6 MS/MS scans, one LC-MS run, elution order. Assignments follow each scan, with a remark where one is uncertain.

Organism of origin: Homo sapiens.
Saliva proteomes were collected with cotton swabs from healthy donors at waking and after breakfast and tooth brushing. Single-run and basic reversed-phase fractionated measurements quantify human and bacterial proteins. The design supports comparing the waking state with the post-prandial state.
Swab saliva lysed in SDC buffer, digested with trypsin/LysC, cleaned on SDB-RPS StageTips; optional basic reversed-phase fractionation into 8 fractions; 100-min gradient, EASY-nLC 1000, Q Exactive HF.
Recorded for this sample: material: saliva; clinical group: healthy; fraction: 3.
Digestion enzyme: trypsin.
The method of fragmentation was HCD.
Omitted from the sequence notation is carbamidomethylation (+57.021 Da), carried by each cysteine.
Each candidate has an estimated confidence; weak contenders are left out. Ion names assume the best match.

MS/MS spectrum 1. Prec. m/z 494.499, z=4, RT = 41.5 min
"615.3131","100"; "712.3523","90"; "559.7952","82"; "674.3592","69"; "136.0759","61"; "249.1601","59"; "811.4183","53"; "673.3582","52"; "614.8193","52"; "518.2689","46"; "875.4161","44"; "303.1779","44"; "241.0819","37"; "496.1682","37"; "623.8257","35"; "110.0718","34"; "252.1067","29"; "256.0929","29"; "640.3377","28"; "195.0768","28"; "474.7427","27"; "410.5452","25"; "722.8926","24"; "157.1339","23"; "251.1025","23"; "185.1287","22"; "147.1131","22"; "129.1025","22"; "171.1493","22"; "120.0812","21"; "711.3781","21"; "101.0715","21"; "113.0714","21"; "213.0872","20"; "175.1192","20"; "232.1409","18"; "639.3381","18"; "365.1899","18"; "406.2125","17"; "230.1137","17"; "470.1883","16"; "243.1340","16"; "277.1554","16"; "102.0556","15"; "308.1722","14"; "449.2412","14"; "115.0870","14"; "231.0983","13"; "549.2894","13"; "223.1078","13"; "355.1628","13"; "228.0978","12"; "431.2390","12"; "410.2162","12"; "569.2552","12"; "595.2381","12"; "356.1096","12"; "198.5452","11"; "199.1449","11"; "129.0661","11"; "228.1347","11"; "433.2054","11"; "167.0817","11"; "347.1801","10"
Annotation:
175.1192 → y1
232.1409 → y2
303.1779 → y3
431.2390 → y4
518.2689 → y5
674.3592 → y7
811.4183 → y8
406.2125 → y8^2
474.7427 → y9^2
559.7952 → y11^2
623.8257 → y12^2
673.3582 → y13^2
449.2412 → y13^3
722.8926 → y14^2
614.8193 → y12-18^2
615.3131 → y12-17^2
241.0819 → b2-18
356.1096 → b3-18
102.0556 → a1
231.0983 → a2
129.0661 → int(AG)
171.1493 → int(VV-28)
199.1449 → int(VV)
228.1347 → int(VQ)
308.1722 → int(GLH)
101.0715 → imm. Q
110.0718 → imm. H
First choice: EEDR(cit)VVQGLHHGVSQAGR (0.80); alternatively EEDRVVQGLHHGVSQAGR via the M+1 peak (0.15); alternatively EEDRVVQ(deam)GLHHGVSQAGR (0.05)
Protein: Suprabasin (SBSN, Q6UWP8)
Protein's organism: Homo sapiens

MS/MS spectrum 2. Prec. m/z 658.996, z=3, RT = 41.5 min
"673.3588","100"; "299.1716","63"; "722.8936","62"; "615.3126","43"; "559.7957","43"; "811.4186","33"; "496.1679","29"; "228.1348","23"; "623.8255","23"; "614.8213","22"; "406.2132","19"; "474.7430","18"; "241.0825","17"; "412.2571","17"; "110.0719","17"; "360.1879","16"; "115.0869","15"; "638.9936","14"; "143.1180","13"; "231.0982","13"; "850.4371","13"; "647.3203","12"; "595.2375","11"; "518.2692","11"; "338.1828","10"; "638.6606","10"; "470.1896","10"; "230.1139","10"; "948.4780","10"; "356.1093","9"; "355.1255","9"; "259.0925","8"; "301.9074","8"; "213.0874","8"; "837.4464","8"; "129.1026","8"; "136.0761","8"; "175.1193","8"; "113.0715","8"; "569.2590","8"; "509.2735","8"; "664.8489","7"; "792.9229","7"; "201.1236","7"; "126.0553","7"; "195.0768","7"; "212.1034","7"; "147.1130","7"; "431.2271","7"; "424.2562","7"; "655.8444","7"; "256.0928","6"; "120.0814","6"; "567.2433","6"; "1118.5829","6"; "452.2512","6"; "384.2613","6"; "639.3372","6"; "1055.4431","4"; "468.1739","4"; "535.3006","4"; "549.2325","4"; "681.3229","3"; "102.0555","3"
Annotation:
175.1193 → y1
518.2692 → y5
811.4186 → y8
406.2132 → y8^2
948.4780 → y9
474.7430 → y9^2
1118.5829 → y11
559.7957 → y11^2
623.8255 → y12^2
673.3588 → y13^2
722.8936 → y14^2
259.0925 → b2
614.8213 → y12-18^2
615.3126 → y12-17^2
664.8489 → y13-17^2
792.9229 → y15-17^2
850.4371 → y16-17^2
241.0825 → b2-18
356.1093 → b3-18
102.0555 → a1
231.0982 → a2
228.1348 → int(VQ)
299.1716 → int(QGL)
110.0719 → imm. H
First choice: EEDR(cit)VVQGLHHGVSQAGR (0.80); alternatively EEDRVVQGLHHGVSQAGR via the M+1 peak (0.15)
Protein: Suprabasin (SBSN, Q6UWP8)
Protein's organism: Homo sapiens

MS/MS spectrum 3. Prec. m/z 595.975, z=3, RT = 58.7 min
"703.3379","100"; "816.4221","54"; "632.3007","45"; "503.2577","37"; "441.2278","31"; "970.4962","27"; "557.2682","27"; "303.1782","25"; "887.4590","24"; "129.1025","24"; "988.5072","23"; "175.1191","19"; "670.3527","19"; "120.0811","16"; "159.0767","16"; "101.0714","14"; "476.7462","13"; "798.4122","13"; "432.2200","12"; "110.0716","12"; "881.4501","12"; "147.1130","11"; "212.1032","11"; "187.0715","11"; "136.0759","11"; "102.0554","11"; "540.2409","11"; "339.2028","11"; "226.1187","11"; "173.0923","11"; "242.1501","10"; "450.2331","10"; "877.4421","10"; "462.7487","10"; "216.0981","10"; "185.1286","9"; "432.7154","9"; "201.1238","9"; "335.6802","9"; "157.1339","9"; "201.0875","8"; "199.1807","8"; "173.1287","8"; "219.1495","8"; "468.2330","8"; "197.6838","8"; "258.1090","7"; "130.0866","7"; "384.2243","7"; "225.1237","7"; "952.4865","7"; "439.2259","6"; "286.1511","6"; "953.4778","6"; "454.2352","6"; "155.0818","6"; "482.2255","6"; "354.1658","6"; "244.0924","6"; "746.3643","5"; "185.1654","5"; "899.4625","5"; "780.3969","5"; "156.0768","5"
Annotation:
175.1191 → y1
303.1782 → y2
432.2200 → y3
503.2577 → y4
632.3007 → y5
703.3379 → y6
816.4221 → y7
887.4590 → y8
988.5072 → y9
557.2682 → b5
670.3527 → b6
335.6802 → b6^2
798.4122 → b7
899.4625 → b8
450.2331 → b8^2
970.4962 → b9
286.1511 → y2-17
120.0811 → b2-18^2
540.2409 → b5-17
780.3969 → b7-18
881.4501 → b8-18
441.2278 → b8-18^2
952.4865 → b9-18
953.4778 → b9-17
476.7462 → b9-18^2
155.0818 → int(TA-18)
157.1339 → int(AI-28)
159.0767 → int(N(deam)A-28)
173.0923 → int(TA)
185.1286 → int(AI)
187.0715 → int(N(deam)A)
201.0875 → int(AE)
216.0981 → int(QN(deam)-28)
242.1501 → int(LQ)
244.0924 → int(QN(deam))
258.1090 → int(EQ)
101.0714 → imm. Q
102.0554 → imm. E
First choice: KQN(deam)ANLQTAIAEAEQR (0.40); alternatively KQ(deam)NANLQTAIAEAEQR (0.35); alternatively KQNAN(deam)LQTAIAEAEQR (0.20)
Localization is not certain.
Protein: Keratin, type II cytoskeletal 2 oral (KRT76, Q01546)
Protein's organism: Homo sapiens

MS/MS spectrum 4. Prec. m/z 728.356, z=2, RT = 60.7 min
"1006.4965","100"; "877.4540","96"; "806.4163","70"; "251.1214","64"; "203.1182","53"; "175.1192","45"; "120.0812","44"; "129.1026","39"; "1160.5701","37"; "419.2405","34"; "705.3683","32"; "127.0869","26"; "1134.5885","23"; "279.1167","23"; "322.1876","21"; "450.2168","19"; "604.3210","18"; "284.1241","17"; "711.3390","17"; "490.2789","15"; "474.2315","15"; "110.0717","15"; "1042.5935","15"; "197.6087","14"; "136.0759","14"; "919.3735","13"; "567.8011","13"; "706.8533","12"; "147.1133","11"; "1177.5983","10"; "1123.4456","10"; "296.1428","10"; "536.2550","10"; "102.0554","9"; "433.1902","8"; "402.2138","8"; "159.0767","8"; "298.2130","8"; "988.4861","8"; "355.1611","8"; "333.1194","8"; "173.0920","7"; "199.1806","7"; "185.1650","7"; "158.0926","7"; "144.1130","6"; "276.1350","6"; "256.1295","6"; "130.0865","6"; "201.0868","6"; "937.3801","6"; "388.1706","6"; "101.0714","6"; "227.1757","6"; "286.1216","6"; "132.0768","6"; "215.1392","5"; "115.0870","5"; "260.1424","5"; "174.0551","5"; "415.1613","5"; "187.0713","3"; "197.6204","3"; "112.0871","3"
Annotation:
175.1192 → y1
322.1876 → y2
419.2405 → y3
490.2789 → y4
604.3210 → y5
705.3683 → y6
806.4163 → y7
877.4540 → y8
1006.4965 → y9
1134.5885 → y10
567.8011 → y10^2
450.2168 → b3
158.0926 → y1-17
402.2138 → y3-17
988.4861 → y9-18
433.1902 → b3-17
173.0920 → int(AT)
201.0868 → int(EA)
260.1424 → int(MK)
102.0554 → imm. E
112.0871 → imm. R-17
120.0812 → imm. F
First choice: (carb)-FMKEATTNAPFR (0.99)
Molecular formula: C64H98N18O19S
Intensity explained: 52%
Protein: Leukocyte elastase inhibitor (SERPINB1, P30740)
Protein's organism: Homo sapiens

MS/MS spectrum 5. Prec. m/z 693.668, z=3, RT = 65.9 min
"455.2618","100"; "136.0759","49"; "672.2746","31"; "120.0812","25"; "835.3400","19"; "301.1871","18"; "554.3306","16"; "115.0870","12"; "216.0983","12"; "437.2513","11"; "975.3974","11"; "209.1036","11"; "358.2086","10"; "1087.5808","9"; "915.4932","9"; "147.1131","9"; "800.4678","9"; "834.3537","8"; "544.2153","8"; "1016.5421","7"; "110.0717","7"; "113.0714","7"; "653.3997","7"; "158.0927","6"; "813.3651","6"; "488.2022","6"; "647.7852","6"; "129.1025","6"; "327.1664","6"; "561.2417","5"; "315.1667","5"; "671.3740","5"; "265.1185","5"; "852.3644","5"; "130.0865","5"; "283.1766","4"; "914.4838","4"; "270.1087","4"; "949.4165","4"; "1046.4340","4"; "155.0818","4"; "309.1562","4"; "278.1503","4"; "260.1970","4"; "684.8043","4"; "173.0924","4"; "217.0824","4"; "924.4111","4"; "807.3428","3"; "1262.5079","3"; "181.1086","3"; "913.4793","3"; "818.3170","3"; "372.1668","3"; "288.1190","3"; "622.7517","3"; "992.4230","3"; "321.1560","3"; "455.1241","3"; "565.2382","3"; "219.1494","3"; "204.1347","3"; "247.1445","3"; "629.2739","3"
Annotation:
147.1131 → y1
204.1347 → y2
301.1871 → y3
358.2086 → y4
455.2618 → y5
554.3306 → y6
653.3997 → y7
800.4678 → y8
915.4932 → y9
1016.5421 → y10
1087.5808 → y11
209.1036 → b2
372.1668 → b3
544.2153 → b5
672.2746 → b6
835.3400 → b7
992.4230 → b8
129.1025 → y1-18
130.0865 → y1-17
283.1766 → y3-18
818.3170 → b7-17
975.3974 → b8-17
488.2022 → b8-17^2
1046.4340 → b9-17
1262.5079 → b11-17
181.1086 → a2
807.3428 → a7
155.0818 → int(PG)
173.0924 → int(AT)
217.0824 → int(TD)
219.1494 → int(FV-28)
247.1445 → int(FV)
270.1087 → int(ATD-18)
288.1190 → int(ATD)
309.1562 → int(PGPG)
321.1560 → int(YR(cit))
110.0717 → imm. H
120.0812 → imm. F
136.0759 → imm. Y
First choice: HAYGDQYR(cit)ATDFVVPGPGK (0.99)
Molecular formula: C94H135N25O29
Intensity explained: 76%
Protein: Isocitrate dehydrogenase [NADP] cytoplasmic (IDH1, O75874)
Protein's organism: Homo sapiens

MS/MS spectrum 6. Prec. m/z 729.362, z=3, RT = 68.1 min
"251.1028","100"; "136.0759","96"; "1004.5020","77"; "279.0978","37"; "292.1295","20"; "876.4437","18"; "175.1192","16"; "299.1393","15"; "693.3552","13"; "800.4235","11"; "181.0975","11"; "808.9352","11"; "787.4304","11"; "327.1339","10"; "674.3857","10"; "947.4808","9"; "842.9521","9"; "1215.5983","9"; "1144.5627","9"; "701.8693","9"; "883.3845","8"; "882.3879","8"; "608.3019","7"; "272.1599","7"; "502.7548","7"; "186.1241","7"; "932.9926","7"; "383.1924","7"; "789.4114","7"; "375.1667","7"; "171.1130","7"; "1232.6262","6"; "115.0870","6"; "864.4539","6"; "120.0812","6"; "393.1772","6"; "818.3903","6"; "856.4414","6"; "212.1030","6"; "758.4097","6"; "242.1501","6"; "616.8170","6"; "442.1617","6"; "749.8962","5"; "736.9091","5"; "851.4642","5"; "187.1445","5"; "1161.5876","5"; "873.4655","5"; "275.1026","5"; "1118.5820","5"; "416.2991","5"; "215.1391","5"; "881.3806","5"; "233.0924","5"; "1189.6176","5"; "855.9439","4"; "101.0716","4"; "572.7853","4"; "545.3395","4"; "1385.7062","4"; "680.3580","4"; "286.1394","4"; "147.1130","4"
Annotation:
175.1192 → y1
416.2991 → y3
545.3395 → y4
674.3857 → y5
789.4114 → y6
876.4437 → y7
947.4808 → y8
1004.5020 → y9
502.7548 → y9^2
1161.5876 → y10
1232.6262 → y11
616.8170 → y11^2
701.8693 → y13^2
758.4097 → y14^2
808.9352 → y15^2
279.0978 → b2
442.1617 → b3
1144.5627 → y10-17
572.7853 → y10-17^2
1215.5983 → y11-17
608.3019 → y11-17^2
1385.7062 → y13-17
693.3552 → y13-17^2
749.8962 → y14-17^2
800.4235 → y15-17^2
864.4539 → y16-17^2
251.1028 → a2
171.1130 → int(LG)
187.1445 → int(TL-28)
215.1391 → int(TL)
242.1501 → int(GLA)
272.1599 → int(TLG)
292.1295 → int(YQ)
299.1393 → int(YY-28)
327.1339 → int(YY)
375.1667 → int(YQT-18)
393.1772 → int(YQT)
101.0716 → imm. Q
136.0759 → imm. Y
First choice: DYYQTLGLAR(cit)GASDEEIKR (0.99)
Molecular formula: C94H148N26O34
Intensity explained: 79%
Protein: DnaJ homolog subfamily B member 1 (DNAJB1, P25685)
Protein's organism: Homo sapiens